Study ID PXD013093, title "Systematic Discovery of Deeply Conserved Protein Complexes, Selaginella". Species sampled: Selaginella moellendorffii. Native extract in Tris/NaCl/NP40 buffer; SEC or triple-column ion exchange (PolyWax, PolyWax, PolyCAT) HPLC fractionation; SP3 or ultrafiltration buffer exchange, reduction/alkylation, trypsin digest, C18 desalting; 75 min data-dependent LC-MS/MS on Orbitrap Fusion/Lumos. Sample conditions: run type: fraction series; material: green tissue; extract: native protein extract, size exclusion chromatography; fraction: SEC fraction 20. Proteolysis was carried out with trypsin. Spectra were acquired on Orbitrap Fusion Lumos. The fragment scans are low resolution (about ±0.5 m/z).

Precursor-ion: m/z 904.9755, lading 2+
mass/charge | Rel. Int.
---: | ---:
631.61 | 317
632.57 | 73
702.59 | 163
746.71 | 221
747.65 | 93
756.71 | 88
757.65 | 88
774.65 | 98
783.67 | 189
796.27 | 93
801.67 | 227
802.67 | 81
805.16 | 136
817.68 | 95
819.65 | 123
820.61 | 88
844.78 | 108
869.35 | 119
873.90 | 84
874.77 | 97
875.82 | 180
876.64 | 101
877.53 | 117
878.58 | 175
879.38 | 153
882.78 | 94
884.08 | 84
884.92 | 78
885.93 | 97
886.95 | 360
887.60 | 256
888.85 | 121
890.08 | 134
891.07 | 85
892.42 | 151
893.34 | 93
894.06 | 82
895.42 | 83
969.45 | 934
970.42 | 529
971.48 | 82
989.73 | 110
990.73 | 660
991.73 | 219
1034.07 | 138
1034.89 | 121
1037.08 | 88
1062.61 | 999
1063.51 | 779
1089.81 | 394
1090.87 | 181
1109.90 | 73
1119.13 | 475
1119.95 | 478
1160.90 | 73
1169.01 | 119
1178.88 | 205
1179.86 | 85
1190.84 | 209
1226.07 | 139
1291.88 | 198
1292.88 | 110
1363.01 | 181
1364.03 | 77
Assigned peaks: 631.61 y5, 632.57 y5 M+1, 702.59 b7-H2O, 746.71 y6, 747.65 y6 M+1, 801.67 b8-H2O, 802.67 b8-H2O M+1, 805.16 y14++, 819.65 b8, 875.82 y7, 876.64 y7 M+1, 990.73 y8, 991.73 y8 M+1, 1089.81 y9, 1090.87 y9 M+1, 1160.90 b11-H2O, 1178.88 b11, 1179.86 b11 M+1, 1190.84 y10, 1291.88 y11, 1292.88 y11 M+1, 1363.01 y12, 1364.03 y12 M+1
Plausible peptides:
  SLFVATTVDEDPVFLR (0.99)
Modifications: none
Molecular formula: C83H129N19O26
Error: +0.5 ppm
Matched intensity: 34%
Cleavages seen: 9 of 15
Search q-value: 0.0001
Measured neutral mass: 1807.936 Da
Order taken from the database: S1-L2, F3-V4, P12-R16